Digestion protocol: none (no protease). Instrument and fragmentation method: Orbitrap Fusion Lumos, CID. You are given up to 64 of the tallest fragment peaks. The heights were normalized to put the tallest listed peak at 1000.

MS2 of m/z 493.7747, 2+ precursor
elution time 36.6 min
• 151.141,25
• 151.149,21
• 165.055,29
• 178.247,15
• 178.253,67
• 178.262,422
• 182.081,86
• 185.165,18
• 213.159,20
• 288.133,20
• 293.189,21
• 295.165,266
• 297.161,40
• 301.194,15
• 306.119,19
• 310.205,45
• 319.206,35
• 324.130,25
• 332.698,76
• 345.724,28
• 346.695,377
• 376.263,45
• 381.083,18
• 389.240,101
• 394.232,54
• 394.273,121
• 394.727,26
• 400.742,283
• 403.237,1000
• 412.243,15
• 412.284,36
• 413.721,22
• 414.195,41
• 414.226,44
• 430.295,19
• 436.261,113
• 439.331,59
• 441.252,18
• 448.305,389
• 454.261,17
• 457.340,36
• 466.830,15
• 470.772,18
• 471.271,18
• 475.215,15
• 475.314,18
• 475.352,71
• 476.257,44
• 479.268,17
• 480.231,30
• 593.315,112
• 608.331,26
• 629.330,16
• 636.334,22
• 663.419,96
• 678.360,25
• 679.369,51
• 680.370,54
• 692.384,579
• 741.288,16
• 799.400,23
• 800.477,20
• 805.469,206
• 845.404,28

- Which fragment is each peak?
  y(1) (182.081); IV-CO internal (185.165); IV internal (213.159); y(2) (295.165); b(5)++ (297.161); b(3)-H2O (306.119); b(3) (324.130); b(6)++ (346.695); y(3) (394.232); b(7)-NH3++ (394.727); y(6)++ (400.742); b(7)++ (403.237); y(7)++ (436.261); b(4) (480.231); b(5) (593.315); y(5) (663.419); b(6) (692.384); y(6) (800.477); b(7) (805.469)

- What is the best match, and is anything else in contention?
  DAHRIVLY (confidence 99%)

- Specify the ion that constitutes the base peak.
  The identity of the m/z 403.237 peak is b(7)++: the first 7 residues (DAHRIVL), charge 2+.

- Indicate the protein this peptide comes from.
  Patatin-like phospholipase domain-containing protein 6 (PNPLA6, Q8IY17), residues 847 to 854.